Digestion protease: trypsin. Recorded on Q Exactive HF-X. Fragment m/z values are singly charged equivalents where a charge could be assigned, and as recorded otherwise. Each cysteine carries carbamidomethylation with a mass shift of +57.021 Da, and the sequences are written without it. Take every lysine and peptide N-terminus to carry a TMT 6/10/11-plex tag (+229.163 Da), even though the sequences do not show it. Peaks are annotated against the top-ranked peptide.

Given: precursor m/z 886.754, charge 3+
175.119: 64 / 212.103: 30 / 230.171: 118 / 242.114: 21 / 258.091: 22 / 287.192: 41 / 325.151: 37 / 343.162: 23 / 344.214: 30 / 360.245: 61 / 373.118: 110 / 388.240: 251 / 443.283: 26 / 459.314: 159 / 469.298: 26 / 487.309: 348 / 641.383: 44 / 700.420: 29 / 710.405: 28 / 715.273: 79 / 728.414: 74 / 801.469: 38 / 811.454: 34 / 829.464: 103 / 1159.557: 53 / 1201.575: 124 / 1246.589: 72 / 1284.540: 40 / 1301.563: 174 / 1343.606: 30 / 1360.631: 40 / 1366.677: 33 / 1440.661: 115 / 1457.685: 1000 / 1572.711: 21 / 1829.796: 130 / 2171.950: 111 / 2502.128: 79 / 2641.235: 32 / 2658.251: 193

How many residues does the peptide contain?
It contains 20 residues.

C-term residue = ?
R, that is, arginine.

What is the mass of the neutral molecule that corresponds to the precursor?
2657.240 Da = 3 × (m/z − 1.00728).

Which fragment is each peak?
175.119: y1; 1159.557: y7; 1246.589: y8; 1360.631: y9; 1457.685: y10; 1572.711: y11; 1829.796: y13; 2171.950: y17; 287.192: b1; 388.240: b2; 487.309: b3; 641.383: b5; 728.414: b6; 829.464: b7; 1201.575: b10; 1343.606: y9-NH3; 1440.661: y10-NH3; 469.298: b3-H2O; 710.405: b6-H2O; 811.454: b7-H2O; 360.245: a2; 459.314: a3; 700.420: a6; 801.469: a7; 2658.251: prec; 212.103: internal-PN; 242.114: internal-PGS; 258.091: internal-PC; 343.162: internal-PGST; 373.118: internal-PCD; 230.171: whole tag

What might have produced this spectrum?
GTVPGSTPCDPNSGSCYCKR
P(correct): 99%

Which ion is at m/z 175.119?
m/z 175.119 corresponds to y1, i.e. the last residue (R), charge 1+.

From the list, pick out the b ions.
b1, b2, b3, b5, b6, b7 and b10.

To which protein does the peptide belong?
Laminin subunit beta-2 (LAMB2, P55268), residues 476 to 495.